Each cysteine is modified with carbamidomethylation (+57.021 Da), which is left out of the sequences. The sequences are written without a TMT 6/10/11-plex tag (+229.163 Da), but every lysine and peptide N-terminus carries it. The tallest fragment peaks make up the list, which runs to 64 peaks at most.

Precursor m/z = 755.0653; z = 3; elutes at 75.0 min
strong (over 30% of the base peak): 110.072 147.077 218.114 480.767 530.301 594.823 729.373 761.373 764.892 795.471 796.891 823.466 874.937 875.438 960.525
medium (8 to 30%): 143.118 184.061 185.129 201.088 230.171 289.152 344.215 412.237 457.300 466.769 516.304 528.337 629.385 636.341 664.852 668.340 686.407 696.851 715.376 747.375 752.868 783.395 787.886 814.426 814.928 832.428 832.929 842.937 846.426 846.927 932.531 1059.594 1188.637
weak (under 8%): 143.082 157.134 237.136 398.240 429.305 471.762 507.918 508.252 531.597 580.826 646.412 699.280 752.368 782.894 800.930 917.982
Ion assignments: 147.077 is y1 +Q; 218.114 is y2 +A; 289.152 is y3 +A; 344.215 is b1 +N; 457.300 is b2 +L; 528.337 is b3 +A; 629.385 is b4 +T; 686.407 is b5 +G; 823.466 is b6 +H; 412.237 is b6^2; 960.525 is b7 +H; 480.767 is b7^2; 1059.594 is b8 +V; 530.301 is b8^2; 1188.637 is b9 +E; 594.823 is b9^2; 668.340 is b10^2 +M(ox); 696.851 is b11^2 +G; 761.373 is b12^2 +E; 796.891 is b13^2 +A; 846.426 is b14^2 +V; 874.937 is b15^2 +G; 201.088 is y2-NH3; 471.762 is b7-H2O^2; 752.368 is b12-H2O^2; 787.886 is b13-H2O^2; 429.305 is a2; 795.471 is a6; 932.531 is a7; 143.082 is internal AA; 157.134 is internal LA-CO; 185.129 is internal LA; 237.136 is internal HV; 110.072 is Imm-H; 230.171 is intact tag; 752.868 is b12-H2O^2 isotope; 846.927 is b14^2 isotope; 875.438 is b15^2 isotope
Peptide matches:
1. NLATGHHVEM(ox)GEAVGIIAAQ, confident
Modified residues: oxidation on M10; Formula: C94[13C]4H160N27[15N]O31S; Cleavages seen: 18 of 19; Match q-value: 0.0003; From protein: DNA-directed RNA polymerase subunit beta' (rpoC, Q250N9); Protein's organism: Desulfitobacterium hafniense; Observed mass: 2262.174 Da; Cleavage: one end was not made by the enzyme; Residues whose order the peaks leave open: none

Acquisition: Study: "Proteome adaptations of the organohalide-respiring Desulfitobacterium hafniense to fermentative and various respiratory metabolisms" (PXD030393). Biological source: Desulfitobacterium hafniense DCB-2. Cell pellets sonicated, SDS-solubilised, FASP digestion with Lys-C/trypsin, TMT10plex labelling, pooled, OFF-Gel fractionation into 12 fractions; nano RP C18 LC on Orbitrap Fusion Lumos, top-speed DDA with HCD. Sample conditions: strain: DCB-2; material: cells; extract: OFF-Gel peptide fraction; fraction: 04. Digestion: trypsin. Measured on Orbitrap Fusion Lumos (HCD).